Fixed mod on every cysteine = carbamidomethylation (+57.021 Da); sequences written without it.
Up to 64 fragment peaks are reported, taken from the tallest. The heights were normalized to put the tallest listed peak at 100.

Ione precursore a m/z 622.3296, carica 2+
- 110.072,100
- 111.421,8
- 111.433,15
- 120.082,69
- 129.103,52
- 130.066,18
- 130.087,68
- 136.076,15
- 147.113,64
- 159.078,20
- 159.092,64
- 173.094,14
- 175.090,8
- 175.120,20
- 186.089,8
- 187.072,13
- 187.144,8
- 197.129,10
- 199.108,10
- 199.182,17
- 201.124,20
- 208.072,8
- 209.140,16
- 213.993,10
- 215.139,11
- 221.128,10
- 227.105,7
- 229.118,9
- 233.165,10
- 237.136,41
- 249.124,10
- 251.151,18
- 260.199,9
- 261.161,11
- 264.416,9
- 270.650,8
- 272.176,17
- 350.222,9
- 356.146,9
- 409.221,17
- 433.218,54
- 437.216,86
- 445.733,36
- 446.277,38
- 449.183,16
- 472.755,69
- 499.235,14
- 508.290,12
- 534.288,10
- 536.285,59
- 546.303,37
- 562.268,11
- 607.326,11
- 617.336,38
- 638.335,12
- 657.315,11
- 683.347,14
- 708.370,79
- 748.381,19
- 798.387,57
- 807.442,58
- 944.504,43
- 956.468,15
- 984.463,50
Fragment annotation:
147.113 y1
260.199 y2
446.277 y3
708.370 y5
807.442 y6
944.504 y7
472.755 y7++
187.072 b2
437.216 b4
536.285 b5
683.347 b6
798.387 b7
984.463 b8
129.103 y1-H2O
130.087 y1-NH3
159.078 a2
409.221 a4
508.290 a5
956.468 a8
209.140 HV-CO internal
237.136 HV internal
251.151 LH internal
350.222 LHV internal
449.183 FDW internal
499.235 HVFD internal
562.268 FDWI internal
110.072 immonium H
120.082 immonium F
159.092 immonium W
Putative peptide: DALHVFDWIK [0.99]
Theoretical neutral mass: 1242.6397 Da
Error: +4.0 ppm
Intensity explained: 69%
Cleavages seen: 8 of 9
Organism: Homo sapiens

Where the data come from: Sample: Homo sapiens. Method used for fragmentation: HCD.